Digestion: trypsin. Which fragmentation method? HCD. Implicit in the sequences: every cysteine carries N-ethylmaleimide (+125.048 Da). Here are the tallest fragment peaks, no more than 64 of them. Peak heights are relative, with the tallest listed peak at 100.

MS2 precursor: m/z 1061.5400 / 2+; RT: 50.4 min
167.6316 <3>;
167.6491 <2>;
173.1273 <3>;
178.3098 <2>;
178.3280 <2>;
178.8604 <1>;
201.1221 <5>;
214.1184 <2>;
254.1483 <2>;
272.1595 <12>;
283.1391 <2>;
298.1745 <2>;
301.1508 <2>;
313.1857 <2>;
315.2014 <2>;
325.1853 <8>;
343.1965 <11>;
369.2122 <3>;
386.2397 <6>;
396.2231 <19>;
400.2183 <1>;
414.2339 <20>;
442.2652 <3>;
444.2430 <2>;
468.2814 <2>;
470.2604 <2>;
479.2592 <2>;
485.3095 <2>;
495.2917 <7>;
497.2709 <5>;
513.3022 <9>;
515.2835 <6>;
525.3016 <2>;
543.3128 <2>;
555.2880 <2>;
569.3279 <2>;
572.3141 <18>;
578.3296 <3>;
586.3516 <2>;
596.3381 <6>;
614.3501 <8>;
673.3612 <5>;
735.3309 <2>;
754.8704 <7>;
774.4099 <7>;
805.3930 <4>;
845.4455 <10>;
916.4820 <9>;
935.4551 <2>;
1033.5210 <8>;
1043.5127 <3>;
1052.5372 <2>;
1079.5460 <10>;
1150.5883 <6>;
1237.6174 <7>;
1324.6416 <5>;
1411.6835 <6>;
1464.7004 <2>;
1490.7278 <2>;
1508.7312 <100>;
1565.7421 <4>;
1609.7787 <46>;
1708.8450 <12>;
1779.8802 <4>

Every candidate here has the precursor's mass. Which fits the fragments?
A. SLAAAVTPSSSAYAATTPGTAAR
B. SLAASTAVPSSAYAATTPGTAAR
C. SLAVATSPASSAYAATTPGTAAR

Final answer: A, SLAAAVTPSSSAYAATTPGTAAR.

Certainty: 99%
Annotation: [(572.3141, "y6"), (673.3612, "y7"), (774.4099, "y8"), (845.4455, "y9"), (916.4820, "y10"), (1079.5460, "y11"), (1150.5883, "y12"), (1237.6174, "y13"), (1324.6416, "y14"), (1411.6835, "y15"), (1508.7312, "y16"), (754.8704, "y16^2"), (1609.7787, "y17"), (805.3930, "y17^2"), (1708.8450, "y18"), (1779.8802, "y19"), (201.1221, "b2"), (272.1595, "b3"), (343.1965, "b4"), (414.2339, "b5"), (513.3022, "b6"), (614.3501, "b7"), (555.2880, "y6-17"), (1490.7278, "y16-18"), (254.1483, "b3-18"), (325.1853, "b4-18"), (396.2231, "b5-18"), (495.2917, "b6-18"), (596.3381, "b7-18"), (173.1273, "a2"), (315.2014, "a4"), (386.2397, "a5"), (485.3095, "a6"), (586.3516, "a7"), (1052.5372, "prec-18^2"), (214.1184, "int(AAA)"), (298.1745, "int(VTP)"), (301.1508, "int(GTAA)"), (313.1857, "int(AAAV)"), (369.2122, "int(AVTP)")]